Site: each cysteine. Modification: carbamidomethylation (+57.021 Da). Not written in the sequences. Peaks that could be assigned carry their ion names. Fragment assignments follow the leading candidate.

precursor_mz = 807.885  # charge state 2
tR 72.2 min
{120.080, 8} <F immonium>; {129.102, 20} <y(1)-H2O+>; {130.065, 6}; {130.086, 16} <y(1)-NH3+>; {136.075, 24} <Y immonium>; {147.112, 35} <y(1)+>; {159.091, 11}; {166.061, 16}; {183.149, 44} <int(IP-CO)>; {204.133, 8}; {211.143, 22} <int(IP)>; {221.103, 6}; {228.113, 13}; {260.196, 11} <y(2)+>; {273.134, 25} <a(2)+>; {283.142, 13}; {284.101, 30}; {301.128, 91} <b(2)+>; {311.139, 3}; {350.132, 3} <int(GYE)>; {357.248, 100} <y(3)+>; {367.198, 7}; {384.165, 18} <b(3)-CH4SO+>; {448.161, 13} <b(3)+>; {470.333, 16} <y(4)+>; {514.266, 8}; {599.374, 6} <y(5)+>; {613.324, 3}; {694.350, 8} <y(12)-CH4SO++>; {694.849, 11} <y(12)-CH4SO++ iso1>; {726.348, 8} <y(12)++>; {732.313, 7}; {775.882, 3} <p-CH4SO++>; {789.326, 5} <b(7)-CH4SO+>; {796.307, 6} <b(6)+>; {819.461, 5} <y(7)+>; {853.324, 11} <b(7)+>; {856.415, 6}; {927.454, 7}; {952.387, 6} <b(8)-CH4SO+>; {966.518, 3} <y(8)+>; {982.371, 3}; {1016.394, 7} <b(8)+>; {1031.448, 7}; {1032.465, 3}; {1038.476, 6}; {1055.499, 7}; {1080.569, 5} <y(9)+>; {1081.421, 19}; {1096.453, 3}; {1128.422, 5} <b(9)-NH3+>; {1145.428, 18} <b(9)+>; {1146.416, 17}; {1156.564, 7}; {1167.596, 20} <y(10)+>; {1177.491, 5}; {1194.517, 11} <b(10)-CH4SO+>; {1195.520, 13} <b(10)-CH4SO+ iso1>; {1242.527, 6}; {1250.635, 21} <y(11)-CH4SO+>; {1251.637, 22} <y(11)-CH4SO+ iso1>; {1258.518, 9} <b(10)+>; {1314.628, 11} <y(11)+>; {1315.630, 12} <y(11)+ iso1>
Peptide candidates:
1) YHM[+15.9949]SNFGYEIPIK (0.99)
PTMs: oxidation on M3
Monoisotopic mass: 1613.7548 Da
Bond coverage: 12 of 12
Residues whose order the peaks leave open: none

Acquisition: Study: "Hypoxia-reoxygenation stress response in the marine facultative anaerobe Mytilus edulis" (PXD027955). Organism of origin: Mytilus edulis. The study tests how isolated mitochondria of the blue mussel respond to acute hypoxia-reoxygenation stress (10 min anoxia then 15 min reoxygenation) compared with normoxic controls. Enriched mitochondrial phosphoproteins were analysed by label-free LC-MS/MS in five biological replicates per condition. Sample details: material: digestive gland mitochondria; extract: phosphoprotein enrichment; treatment: normoxic control. The proteins underwent trypsin digestion. Data acquired on Q Exactive.